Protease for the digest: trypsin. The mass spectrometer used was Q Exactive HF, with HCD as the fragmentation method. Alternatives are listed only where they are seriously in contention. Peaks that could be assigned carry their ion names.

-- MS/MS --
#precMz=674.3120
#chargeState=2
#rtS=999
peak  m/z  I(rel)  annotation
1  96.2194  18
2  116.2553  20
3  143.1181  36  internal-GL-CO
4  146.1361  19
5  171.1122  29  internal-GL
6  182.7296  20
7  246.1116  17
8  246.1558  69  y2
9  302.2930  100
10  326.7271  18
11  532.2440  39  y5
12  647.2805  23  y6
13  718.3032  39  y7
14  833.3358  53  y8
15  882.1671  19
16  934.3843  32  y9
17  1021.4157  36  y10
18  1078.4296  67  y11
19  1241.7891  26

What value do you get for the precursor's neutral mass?
1346.609 Da, the result of (m/z minus 1.00728) times 2.

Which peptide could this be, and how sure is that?
VGLGSTDADNGDAR (99%)

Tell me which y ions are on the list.
y2, y5, y6, y7, y8, y9, y10 and y11.

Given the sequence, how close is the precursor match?
Calculated m/z 674.3104 implies an error of +2.4 ppm.

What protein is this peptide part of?
Amidohydrolase-related domain-containing protein (G6F51_003684, A0A9P6YH61, Rhizopus oryzae), residues 898 to 911; it is shared, with other genes numbering 1.